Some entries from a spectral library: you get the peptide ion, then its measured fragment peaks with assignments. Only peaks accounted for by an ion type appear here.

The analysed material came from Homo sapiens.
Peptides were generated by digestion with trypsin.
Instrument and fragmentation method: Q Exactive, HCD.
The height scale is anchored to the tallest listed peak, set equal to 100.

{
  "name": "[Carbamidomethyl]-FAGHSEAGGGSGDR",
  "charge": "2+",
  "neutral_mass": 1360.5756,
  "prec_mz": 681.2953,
  "mz": [110.071, 167.092, 175.118, 177.102, 195.087, 248.138, 276.134, 442.220, 470.216, 506.218, 515.225, 543.730, 548.246, 557.248, 570.244, 579.252, 605.265, 672.300, 676.302, 805.345, 892.374, 1029.441, 1086.460, 1157.500],
  "abundance": [62, 26, 28, 100, 29, 62, 15, 26, 11, 9, 11, 25, 8, 8, 8, 24, 27, 14, 41, 33, 92, 10, 68, 10],
  "ann": ["H immonium", "GH-CO internal", "y1", "a1", "GH internal", "a2", "b2", "a4", "b4", "y11-H2O^2", "y11^2", "y12^2", "y6", "b5", "y13-H2O^2", "y13^2", "y7", "p-H2O^2", "y8", "y9", "y10", "y11", "y12", "y13"]
}
Probability: 85%